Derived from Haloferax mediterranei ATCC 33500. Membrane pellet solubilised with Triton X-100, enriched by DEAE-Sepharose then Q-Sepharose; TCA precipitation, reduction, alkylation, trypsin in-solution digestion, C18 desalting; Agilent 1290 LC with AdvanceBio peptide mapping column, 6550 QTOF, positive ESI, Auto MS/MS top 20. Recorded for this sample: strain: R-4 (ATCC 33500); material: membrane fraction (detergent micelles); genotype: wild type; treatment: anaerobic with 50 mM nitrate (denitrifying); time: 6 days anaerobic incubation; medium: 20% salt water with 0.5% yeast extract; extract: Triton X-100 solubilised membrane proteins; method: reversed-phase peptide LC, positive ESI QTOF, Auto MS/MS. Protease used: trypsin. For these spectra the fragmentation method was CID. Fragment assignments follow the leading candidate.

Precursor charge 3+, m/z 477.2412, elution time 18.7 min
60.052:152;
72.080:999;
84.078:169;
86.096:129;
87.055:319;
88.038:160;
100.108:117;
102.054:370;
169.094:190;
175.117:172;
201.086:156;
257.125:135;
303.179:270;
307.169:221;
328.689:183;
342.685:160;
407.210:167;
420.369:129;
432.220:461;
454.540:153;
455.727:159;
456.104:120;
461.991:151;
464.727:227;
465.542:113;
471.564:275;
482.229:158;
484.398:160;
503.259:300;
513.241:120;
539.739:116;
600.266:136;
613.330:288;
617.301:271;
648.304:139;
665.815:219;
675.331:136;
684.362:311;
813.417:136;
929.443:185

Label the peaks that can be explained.
| m/z | ion |
|---|---|
| 175.12 | y1 |
| 303.18 | y2 |
| 432.22 | y3 |
| 503.26 | y4 |
| 617.30 | y5 |
| 665.82 | y11 2+ |
| 613.33 | b5 |
| 307.17 | b5 2+ |
| 684.36 | b6 |
| 342.69 | b6 2+ |
| 813.42 | b7 |
| 407.21 | b7 2+ |
| 600.27 | y5-NH3 |
| 471.56 | precursor-NH3 3+ |
| 201.09 | int. EA |
| 72.08 | imm. V |
| 86.10 | imm. L/I |
| 87.06 | imm. N |
| 88.04 | imm. D |
| 102.05 | imm. E |

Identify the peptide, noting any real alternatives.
{"VDRLEAENAEQR": 0.99}

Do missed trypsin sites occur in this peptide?
1, located after R3.

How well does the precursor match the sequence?
Expected m/z 477.2392; deviation +4.2 ppm.